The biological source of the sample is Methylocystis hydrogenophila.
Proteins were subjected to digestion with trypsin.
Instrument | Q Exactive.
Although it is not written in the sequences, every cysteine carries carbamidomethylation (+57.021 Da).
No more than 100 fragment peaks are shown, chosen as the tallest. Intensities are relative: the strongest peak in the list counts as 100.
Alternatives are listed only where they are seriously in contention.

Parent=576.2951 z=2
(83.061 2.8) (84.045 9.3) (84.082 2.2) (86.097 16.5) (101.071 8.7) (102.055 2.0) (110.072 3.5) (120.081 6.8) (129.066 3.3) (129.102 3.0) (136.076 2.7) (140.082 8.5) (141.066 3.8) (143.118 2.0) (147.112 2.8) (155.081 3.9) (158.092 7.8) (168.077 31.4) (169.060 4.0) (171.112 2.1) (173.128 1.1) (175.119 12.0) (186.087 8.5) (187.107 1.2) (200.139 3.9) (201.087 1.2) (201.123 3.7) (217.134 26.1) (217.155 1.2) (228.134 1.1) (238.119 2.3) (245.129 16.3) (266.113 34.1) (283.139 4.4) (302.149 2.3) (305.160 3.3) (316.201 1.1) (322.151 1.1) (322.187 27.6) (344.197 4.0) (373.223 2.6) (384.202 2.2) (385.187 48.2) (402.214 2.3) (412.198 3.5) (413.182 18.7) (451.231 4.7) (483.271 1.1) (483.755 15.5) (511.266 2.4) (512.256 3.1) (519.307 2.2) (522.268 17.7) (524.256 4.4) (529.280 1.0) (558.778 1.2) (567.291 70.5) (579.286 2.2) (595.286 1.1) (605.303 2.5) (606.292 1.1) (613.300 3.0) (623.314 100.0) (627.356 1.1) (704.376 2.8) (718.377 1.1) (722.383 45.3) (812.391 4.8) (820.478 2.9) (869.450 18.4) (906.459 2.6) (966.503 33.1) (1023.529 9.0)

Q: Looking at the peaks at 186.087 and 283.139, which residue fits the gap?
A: The gap equals 97.052 and corresponds to proline (P), which has a residue mass of 97.053.

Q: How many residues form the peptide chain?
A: The peptide has 10 residues.

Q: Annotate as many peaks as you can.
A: 175.119 y1+ +R; 322.187 y2+ +F; 451.231 y3+ +E; 522.268 y4+ +A; 623.314 y5+ +T; 722.383 y6+ +V; 869.450 y7+ +F; 966.503 y8+ +P; 483.755 y8++; 1023.529 y9+ +G; 186.087 b2+ +QG; 283.139 b3+ +P; 529.280 b5+ +FV; 305.160 y2-NH3+; 605.303 y5-H2O+; 606.292 y5-NH3+; 704.376 y6-H2O+; 168.077 b2-H2O+; 169.060 b2-NH3+; 266.113 b3-NH3+; 412.198 b4-H2O+; 413.182 b4-NH3+; 511.266 b5-H2O+; 613.300 b6-NH3+; 812.391 b8-H2O+; 101.071 a1+; 158.092 a2+; 567.291 precursor-H2O++; 155.081 GP internal; 173.128 VT-CO internal; 201.087 AE internal; 201.123 VT internal; 217.134 PF-CO internal; 245.129 PF internal; 302.149 GPF internal; 344.197 PFV internal; 84.045 E-H2O immonium; 102.055 E immonium; 120.081 F immonium

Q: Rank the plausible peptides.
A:
1. QGPFVTAEFR - 0.99

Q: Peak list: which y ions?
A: y1, y2, y3, y4, y5, y6, y7, y8 and y9.

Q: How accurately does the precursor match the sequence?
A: The calculated m/z is 576.2958, so the error is -1.3 ppm.

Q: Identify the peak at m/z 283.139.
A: The m/z 283.139 peak is b3+, meaning the first 3 residues (QGP), charge 1+.